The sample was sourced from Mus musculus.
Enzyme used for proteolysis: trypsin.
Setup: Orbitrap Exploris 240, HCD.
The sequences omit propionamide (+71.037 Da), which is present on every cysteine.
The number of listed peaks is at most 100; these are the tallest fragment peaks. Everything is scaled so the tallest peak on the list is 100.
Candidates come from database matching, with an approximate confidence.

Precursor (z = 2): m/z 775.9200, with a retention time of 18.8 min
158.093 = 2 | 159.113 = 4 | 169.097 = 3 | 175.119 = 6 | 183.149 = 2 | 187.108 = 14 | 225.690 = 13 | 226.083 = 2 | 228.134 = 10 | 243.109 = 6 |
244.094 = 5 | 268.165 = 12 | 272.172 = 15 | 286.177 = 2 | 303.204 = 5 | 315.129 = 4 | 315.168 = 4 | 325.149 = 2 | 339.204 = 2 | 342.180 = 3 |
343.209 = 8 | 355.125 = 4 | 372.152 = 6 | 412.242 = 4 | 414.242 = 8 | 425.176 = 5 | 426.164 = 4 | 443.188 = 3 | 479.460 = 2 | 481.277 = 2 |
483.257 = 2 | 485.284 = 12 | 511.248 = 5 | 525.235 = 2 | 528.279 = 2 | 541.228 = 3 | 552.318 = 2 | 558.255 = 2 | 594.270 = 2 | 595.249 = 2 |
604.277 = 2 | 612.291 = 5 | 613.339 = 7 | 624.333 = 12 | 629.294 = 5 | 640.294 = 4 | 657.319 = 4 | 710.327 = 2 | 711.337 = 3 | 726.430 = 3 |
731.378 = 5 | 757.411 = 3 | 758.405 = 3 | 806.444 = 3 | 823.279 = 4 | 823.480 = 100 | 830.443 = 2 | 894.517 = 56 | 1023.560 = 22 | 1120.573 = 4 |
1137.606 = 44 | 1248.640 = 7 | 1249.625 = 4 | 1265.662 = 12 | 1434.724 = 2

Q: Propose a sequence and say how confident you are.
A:
* VSVQNEAPLQAAAPR (prob. 99%)

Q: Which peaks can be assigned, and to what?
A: 158.093 is y1-NH3, 159.113 is a2, 169.097 is b2-H2O, 175.119 is y1, 187.108 is b2, 226.083 is NE-H2O internal, 228.134 is VQ internal, 243.109 is QN internal, 244.094 is NE internal, 268.165 is b3-H2O, 272.172 is y2, 286.177 is b3, 315.129 is NEA internal, 315.168 is SVQ internal, 339.204 is PLQ internal, 342.180 is VQN internal, 343.209 is y3, 372.152 is QNE internal, 412.242 is y8 2+, 443.188 is QNEA internal, 481.277 is PLQAA internal, 485.284 is y5, 511.248 is b5-NH3, 528.279 is b5, 552.318 is PLQAAA internal, 613.339 is y6, 624.333 is y12-H2O 2+, 640.294 is b6-NH3, 657.319 is b6, 711.337 is b7-NH3, 726.430 is y7, 823.480 is y8, 894.517 is y9, 1023.560 is y10, 1120.573 is b11-NH3, 1248.640 is y12-NH3, 1265.662 is y12, 1434.724 is y14-NH3